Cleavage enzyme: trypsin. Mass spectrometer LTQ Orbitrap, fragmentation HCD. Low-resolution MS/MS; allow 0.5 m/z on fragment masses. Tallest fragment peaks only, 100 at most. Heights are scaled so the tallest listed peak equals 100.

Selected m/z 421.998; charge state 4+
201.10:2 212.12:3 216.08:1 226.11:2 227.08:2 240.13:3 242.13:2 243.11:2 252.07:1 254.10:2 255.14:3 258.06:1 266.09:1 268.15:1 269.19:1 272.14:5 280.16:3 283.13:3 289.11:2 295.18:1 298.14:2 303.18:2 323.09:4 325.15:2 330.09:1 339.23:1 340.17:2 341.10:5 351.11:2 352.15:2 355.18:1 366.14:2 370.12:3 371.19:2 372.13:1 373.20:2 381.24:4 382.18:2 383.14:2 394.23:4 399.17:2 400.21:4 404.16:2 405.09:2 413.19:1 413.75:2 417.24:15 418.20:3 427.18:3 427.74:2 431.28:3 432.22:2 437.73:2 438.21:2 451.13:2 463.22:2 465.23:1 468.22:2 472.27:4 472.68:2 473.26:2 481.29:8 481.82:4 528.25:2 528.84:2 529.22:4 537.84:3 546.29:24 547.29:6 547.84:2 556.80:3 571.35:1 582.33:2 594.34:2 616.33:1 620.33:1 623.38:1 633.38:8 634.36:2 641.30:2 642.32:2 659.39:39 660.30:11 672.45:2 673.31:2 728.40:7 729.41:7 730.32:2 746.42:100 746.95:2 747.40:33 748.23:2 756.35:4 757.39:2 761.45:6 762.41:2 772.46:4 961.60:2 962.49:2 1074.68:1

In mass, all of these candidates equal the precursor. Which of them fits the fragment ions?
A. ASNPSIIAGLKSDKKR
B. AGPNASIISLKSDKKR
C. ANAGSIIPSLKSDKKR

AGPNASIISLKSDKKR, option B.

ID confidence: confident
Peak annotations: 323.09 (b4-NH3); 340.17 (b4); 394.23 (b5-NH3); 431.28 (y3); 481.29 (y8++ or b6-NH3); 537.84 (y9++); 546.29 (y4); 547.29 (y4 13C); 633.38 (y5); 634.36 (y5 13C); 761.45 (y6); 762.41 (y6 13C); 961.60 (y8); 962.49 (y8 13C)